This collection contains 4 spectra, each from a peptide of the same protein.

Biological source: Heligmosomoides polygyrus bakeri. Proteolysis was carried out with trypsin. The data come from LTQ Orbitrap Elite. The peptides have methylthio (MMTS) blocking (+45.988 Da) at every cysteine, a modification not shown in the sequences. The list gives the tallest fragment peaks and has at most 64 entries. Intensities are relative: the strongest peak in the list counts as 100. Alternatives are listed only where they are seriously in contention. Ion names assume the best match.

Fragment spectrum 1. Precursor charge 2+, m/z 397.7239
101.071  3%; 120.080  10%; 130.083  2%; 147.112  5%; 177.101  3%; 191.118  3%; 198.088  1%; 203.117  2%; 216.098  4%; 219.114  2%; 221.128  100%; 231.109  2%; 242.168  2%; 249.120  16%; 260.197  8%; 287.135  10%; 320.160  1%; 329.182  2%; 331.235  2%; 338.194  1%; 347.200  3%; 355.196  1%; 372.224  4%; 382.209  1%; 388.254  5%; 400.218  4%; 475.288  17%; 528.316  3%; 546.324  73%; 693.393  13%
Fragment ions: 147.112 (y1) | 260.197 (y2) | 331.235 (y3) | 388.254 (y4) | 475.288 (y5) | 546.324 (y6) | 693.393 (y7) | 347.200 (y7^2) | 320.160 (b3) | 528.316 (y6-18) | 338.194 (y7-18^2) | 221.128 (a2) | 191.118 (int. FA-28) | 198.088 (int. ASG-18) | 216.098 (int. ASG) | 219.114 (int. FA) | 287.135 (int. ASGA) | 329.182 (int. SGAL) | 120.080 (Imm-F)
Ranking: {"TFASGALK": "99%"}

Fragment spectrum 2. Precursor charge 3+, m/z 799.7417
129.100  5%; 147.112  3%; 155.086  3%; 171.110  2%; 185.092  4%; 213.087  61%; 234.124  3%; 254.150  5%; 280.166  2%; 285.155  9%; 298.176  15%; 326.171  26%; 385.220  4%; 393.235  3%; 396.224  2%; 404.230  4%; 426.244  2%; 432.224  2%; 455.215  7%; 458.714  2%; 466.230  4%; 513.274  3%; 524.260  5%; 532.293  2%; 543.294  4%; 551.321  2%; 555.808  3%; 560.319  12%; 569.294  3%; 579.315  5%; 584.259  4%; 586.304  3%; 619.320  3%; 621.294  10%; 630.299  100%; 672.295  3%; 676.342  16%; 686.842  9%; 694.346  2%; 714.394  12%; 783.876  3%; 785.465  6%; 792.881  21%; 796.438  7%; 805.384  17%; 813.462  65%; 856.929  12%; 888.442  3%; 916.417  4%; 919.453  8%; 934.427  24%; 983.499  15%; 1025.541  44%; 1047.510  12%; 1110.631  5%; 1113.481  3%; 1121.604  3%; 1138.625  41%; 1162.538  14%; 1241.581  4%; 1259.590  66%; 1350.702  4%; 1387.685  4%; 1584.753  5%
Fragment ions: 147.112 (y1) | 385.220 (y3) | 532.293 (y4) | 619.320 (y5) | 676.342 (y6) | 805.384 (y7) | 934.427 (y8) | 1047.510 (y9) | 524.260 (y9^2) | 1162.538 (y10) | 1259.590 (y11) | 630.299 (y11^2) | 686.842 (y12^2) | 1584.753 (y14) | 792.881 (y14^2) | 919.453 (y17^2) | 560.319 (b5) | 714.394 (b7) | 813.462 (b8) | 1025.541 (b10) | 513.274 (b10^2) | 1138.625 (b11) | 1350.702 (b13) | 916.417 (y8-18) | 458.714 (y8-18^2) | 1241.581 (y11-18) | 621.294 (y11-18^2) | 783.876 (y14-18^2) | 396.224 (b4-17) | 543.294 (b5-17) | 796.438 (b8-17) | 1121.604 (b11-17) | 785.465 (a8) | 1110.631 (a11) | 185.092 (int. PD-28) | 213.087 (int. PD) | 254.150 (int. PGV) | 285.155 (int. VAN) | 326.171 (int. PDI) | 432.224 (int. VANF) | 455.215 (int. PDIE) | 466.230 (int. PGVPD) | 579.315 (int. PGVPDI) | 584.259 (int. PDIEE)
Ranking: {"KVANFPGVPDIPDIEEGSFTHK": "99%"}

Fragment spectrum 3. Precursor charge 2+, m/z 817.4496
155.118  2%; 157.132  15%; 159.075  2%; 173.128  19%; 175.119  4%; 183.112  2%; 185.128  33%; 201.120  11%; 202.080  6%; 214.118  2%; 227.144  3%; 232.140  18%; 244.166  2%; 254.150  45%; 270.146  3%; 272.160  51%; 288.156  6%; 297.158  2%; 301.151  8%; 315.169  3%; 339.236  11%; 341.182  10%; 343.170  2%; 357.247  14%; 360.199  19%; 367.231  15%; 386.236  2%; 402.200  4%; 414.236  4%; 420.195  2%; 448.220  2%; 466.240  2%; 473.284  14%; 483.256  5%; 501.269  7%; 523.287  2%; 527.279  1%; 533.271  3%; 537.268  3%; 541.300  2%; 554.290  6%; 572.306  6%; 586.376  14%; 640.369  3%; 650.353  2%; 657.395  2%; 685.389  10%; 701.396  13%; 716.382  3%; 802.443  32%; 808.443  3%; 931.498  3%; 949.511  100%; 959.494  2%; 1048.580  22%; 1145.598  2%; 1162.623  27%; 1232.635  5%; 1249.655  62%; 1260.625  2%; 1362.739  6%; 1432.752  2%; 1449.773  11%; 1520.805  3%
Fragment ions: 175.119 (y1) | 232.140 (y2) | 360.199 (y3) | 473.284 (y4) | 701.396 (y6) | 802.443 (y7) | 949.511 (y8) | 1048.580 (y9) | 1162.623 (y10) | 1249.655 (y11) | 1362.739 (y12) | 1449.773 (y13) | 1520.805 (y14) | 185.128 (b2) | 272.160 (b3) | 685.389 (b7) | 343.170 (y3-17) | 931.498 (y8-18) | 1145.598 (y10-17) | 1232.635 (y11-17) | 1432.752 (y13-17) | 716.382 (y13-18^2) | 254.150 (b3-18) | 367.231 (b4-18) | 157.132 (a2) | 244.166 (a3) | 657.395 (a7) | 808.443 (prec-18^2) | 159.075 (int. AS) | 202.080 (int. SN) | 214.118 (int. NV) | 270.146 (int. SIS-18) | 288.156 (int. SIS) | 297.158 (int. ISN-18) | 301.151 (int. SNV) | 315.169 (int. ISN) | 402.200 (int. SISN) | 414.236 (int. ISNV) | 448.220 (int. SNVF)
Ranking: {"IASISNVFTDLLQGR": "99%"}

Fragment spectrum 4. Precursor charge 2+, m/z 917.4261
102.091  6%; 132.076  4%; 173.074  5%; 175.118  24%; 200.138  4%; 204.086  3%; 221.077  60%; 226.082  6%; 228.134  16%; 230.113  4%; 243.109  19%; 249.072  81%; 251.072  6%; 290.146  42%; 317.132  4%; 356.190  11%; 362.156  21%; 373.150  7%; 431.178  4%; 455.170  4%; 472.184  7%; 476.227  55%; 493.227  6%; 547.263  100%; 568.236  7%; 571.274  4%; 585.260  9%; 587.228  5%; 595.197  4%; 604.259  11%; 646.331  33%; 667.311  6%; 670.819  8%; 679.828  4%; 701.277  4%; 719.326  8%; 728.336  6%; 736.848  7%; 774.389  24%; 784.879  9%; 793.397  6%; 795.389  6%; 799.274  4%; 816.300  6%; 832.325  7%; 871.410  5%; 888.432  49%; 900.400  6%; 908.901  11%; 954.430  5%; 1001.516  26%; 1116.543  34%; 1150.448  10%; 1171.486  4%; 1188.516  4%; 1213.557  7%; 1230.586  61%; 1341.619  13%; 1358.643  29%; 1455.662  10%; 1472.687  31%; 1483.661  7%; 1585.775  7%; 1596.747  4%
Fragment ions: 175.118 (y1) | 290.146 (y2) | 476.227 (y3) | 547.263 (y4) | 646.331 (y5) | 774.389 (y6) | 888.432 (y7) | 1001.516 (y8) | 1116.543 (y9) | 1230.586 (y10) | 679.828 (y11^2) | 1472.687 (y12) | 736.848 (y12^2) | 1585.775 (y13) | 793.397 (y13^2) | 249.072 (b2) | 362.156 (b3) | 604.259 (b5) | 1188.516 (b10) | 871.410 (y7-17) | 1213.557 (y10-17) | 670.819 (y11-18^2) | 1455.662 (y12-17) | 728.336 (y12-17^2) | 784.879 (y13-17^2) | 587.228 (b5-17) | 701.277 (b6-17) | 816.300 (b7-17) | 1171.486 (b10-17) | 221.077 (a2) | 908.901 (prec-17^2) | 200.138 (int. LN-28) | 228.134 (int. LN) | 243.109 (int. NQ) | 373.150 (int. AWD)
Ranking: {"CVLNQNDLNQVAWDR": "99%"}

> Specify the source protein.
Secreted protein (HPBE_LOCUS15233, A0A3P7ZP34).

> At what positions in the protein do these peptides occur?
CVLNQNDLNQVAWDR (74-88), TFASGALK (100-107), KVANFPGVPDIPDIEEGSFTHK (139-160), IASISNVFTDLLQGR (248-262).

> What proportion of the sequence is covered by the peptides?
The peptides cover 60 of the 366 residues, i.e. 16%.